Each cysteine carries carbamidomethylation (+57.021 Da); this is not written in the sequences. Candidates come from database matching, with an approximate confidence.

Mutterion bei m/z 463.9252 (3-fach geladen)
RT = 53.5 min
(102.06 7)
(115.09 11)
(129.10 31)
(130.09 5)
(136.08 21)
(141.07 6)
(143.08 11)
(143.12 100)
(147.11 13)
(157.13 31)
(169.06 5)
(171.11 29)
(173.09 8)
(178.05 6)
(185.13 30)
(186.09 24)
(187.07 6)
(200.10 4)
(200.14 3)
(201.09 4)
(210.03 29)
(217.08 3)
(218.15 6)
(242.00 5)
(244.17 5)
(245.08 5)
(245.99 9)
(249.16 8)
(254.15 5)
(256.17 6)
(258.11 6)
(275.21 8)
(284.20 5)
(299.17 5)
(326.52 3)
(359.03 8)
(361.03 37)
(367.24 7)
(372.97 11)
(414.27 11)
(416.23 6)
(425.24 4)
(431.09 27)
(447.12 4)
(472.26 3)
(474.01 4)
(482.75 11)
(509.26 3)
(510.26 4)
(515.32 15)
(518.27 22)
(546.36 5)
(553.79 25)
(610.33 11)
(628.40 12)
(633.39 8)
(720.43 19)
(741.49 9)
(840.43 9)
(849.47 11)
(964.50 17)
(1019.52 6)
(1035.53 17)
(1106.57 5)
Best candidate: GILAADESSGTIKK, probability 0.75 / GLLAADESSGTIKK, probability 0.20
Leucine and isoleucine cannot be told apart here.
Neutral mass: 1388.754 Da
Assignments for the first candidate:
y1 147.11
y2 275.21
y5 546.36
y6 633.39
y7 720.43
y8 849.47
y8²⁺ 425.24
y9 964.50
y9²⁺ 482.75
y10 1035.53
y10²⁺ 518.27
y11 1106.57
y11²⁺ 553.79
y12²⁺ 610.33
b2 171.11
b3 284.20
y1-H2O 129.10
y1-NH3 130.09
y8-H2O²⁺ 416.23
y10-H2O²⁺ 509.26
a2 143.12
int(AA-CO) 115.09
int(AA) 143.08
int(LA-CO) 157.13
int(LA) 185.13
int(AD) 187.07
int(ES) 217.08
int(DE) 245.08
int(LAA) 256.17
int(AAD) 258.11
E immonium 102.06

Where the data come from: Proteolytic enzyme: trypsin. The mass spectrometer used for acquisition was Q Exactive.